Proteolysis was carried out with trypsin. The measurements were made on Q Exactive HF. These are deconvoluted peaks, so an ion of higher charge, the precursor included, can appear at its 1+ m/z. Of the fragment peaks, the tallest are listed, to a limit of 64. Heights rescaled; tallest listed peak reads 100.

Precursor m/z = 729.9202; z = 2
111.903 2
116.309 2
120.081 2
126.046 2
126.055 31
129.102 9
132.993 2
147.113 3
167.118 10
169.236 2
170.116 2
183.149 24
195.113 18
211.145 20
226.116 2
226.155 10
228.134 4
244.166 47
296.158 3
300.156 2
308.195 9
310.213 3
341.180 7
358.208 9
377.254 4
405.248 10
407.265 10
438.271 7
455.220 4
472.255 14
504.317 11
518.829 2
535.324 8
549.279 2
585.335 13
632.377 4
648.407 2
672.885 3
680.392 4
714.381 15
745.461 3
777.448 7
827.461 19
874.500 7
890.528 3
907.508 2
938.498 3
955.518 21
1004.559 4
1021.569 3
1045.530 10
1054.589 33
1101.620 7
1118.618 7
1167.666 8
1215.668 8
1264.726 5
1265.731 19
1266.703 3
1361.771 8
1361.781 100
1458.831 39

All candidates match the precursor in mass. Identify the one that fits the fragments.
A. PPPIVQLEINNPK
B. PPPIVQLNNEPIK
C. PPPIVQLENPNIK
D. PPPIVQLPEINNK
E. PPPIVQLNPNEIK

Pick A, PPPIVQLEINNPK. Matched b and y ions per candidate: 20 for A, 13 for B, 15 for C, 13 for D and 13 for E.

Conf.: 99%
Peak labels: {"147.113": "y(1)", "244.166": "y(2)", "358.208": "y(3)", "472.255": "y(4)", "585.335": "y(5)", "714.381": "y(6)", "827.461": "y(7)", "955.518": "y(8)", "1054.589": "y(9)", "1167.666": "y(10)", "1264.726": "y(11)", "1361.781": "y(12)", "195.113": "b(2)", "405.248": "b(4)", "504.317": "b(5)", "632.377": "b(6)", "745.461": "b(7)", "874.500": "b(8)", "1101.620": "b(10)", "1215.668": "b(11)", "129.102": "y(1)-18", "226.155": "y(2)-18", "341.180": "y(3)-17", "455.220": "y(4)-17", "938.498": "y(8)-17", "672.885": "y(12)-17^2", "167.118": "a(2)", "377.254": "a(4)", "1458.831": "precursor", "183.149": "PI-28 internal", "211.145": "PI internal", "228.134": "VQ internal", "308.195": "PPI internal", "310.213": "PIV internal", "407.265": "PPIV internal", "438.271": "PIVQ internal", "535.324": "PPIVQ internal", "648.407": "PPIVQL internal"}